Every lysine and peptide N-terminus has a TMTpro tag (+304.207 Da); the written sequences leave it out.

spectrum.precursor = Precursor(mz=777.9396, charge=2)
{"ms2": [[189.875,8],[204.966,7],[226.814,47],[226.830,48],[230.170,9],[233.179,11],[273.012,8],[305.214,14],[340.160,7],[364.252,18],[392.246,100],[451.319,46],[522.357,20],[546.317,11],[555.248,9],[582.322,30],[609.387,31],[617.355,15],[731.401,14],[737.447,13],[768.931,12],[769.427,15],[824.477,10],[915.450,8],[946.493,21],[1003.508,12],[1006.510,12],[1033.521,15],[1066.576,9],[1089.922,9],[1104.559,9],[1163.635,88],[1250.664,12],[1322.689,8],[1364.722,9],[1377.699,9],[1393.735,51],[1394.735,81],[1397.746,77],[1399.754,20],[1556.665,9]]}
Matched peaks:
* 451.319 = y1 +K
* 522.357 = y2 +A
* 609.387 = y3 +S
* 737.447 = y4 +Q
* 824.477 = y5 +S
* 1066.576 = y8 +GAN
* 1163.635 = y9 +P
* 582.322 = y9(2+)
* 392.246 = b1 +S
* 546.317 = b3 +PG
* 617.355 = b4 +A
* 731.401 = b5 +N
* 946.493 = b7 +SQ
* 1033.521 = b8 +S
* 1104.559 = b9 +A
* 364.252 = a1
* 768.931 = precursor-18(2+)
* 769.427 = precursor-17(2+)
* 340.160 = internal PGAN
* 555.248 = internal PGANSQ
* 305.214 = whole tag
Peptide: SPGANSQSAK
Assignment confidence: very strong, 99%
Runners-up: n/a
Molecular formula: C53[13C]14H113N15[15N]4O22
Monoisotopic mass: 1553.8659 Da
Error: -0.8 ppm
Matched intensity: 53%
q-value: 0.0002
Protein: YdhG-like domain-containing protein (ydeI, Q6MNN3)
Location: 81-90
Species: Bdellovibrio bacteriovorus

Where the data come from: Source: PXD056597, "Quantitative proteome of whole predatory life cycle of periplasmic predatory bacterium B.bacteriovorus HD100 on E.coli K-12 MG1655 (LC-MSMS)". Material from Bdellovibrio bacteriovorus HD100 was analysed. The sample: strain: HD100 and K-12 MG1655; material: cell pellet; genotype: wild type; medium: Ca/HEPES buffer. Proteins were subjected to digestion with trypsin. Recorded on Orbitrap Fusion Lumos.